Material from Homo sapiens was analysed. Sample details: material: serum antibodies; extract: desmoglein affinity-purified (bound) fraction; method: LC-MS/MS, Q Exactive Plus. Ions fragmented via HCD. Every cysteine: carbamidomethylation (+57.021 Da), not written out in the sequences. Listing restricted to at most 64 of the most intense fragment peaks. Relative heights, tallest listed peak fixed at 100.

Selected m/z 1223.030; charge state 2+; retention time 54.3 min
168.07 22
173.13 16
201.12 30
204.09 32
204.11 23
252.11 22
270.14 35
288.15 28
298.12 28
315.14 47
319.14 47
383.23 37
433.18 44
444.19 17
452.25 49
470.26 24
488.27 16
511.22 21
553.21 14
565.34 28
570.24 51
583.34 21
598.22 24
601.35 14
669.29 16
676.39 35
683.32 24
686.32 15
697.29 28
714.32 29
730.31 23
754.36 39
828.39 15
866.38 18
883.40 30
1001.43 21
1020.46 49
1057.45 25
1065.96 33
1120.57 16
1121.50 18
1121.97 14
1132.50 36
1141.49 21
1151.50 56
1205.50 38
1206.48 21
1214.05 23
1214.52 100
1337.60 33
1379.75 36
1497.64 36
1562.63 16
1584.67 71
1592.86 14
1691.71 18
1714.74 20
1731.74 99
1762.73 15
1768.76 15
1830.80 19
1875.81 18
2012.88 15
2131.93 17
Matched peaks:
252.11: int. HN
298.12: b2-NH3
315.14: b2
319.14: y2
433.18: y3
444.19: b3
553.21: y4-NH3
570.24: y4
598.22: b5-NH3
683.32: y5
686.32: a6
697.29: b6-NH3
714.32: b6
754.36: y6
883.40: y7
1001.43: y17++
1020.46: y8
1057.45: y18-NH3++
1065.96: y18++
1132.50: b19++
1151.50: y9
1214.52: precursor-NH3++
1337.60: y11
1497.64: y12
1562.63: b13
1584.67: y13
1691.71: b14
1731.74: y14
1762.73: b15
1830.80: y15
1875.81: b16
2012.88: b17
Rank 1: WQQ[+0.9840]GNVFSCSVMHEALHNHY
Confidence in the match: confident
Calculated mass: 2444.0426 Da
Measured neutral mass: 2444.045 Da